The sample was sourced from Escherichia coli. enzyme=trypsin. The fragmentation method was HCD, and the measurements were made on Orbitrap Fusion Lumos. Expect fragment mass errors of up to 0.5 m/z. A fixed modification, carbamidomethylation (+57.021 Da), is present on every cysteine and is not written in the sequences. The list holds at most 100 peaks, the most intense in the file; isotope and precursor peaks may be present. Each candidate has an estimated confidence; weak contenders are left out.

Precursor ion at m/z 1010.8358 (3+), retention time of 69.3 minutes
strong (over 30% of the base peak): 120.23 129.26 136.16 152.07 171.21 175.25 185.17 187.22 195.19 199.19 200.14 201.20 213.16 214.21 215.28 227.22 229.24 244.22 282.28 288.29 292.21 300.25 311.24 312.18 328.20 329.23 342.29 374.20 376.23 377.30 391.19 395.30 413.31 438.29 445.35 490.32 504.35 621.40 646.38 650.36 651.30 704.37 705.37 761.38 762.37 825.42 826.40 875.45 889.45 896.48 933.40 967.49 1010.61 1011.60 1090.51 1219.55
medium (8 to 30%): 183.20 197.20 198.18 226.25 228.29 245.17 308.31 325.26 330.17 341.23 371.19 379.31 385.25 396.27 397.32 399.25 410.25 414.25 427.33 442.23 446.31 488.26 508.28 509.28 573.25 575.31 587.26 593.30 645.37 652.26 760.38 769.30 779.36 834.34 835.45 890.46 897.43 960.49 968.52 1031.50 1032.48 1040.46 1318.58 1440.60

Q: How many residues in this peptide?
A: Residues: 27.

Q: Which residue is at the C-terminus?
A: Arginine, i.e. R.

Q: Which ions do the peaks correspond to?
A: 175.25 y1, 288.29 y2, 645.37 y5, 889.45 y7, 960.49 y8, 1031.50 y9, 1318.58 y23^2, 195.19 b2, 308.31 b3, 395.30 b4, 508.28 b5, 621.40 b6, 311.24 b6^2, 385.25 y3-H2O, 136.16 immonium Y, 890.46 y7 iso1

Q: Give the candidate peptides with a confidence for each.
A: {"GHISLITLASDPEM[+15.9949]YNQLAAPM[+15.9949]LEDLR": "near certain, 99%"}

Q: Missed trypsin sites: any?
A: Missed sites: 0.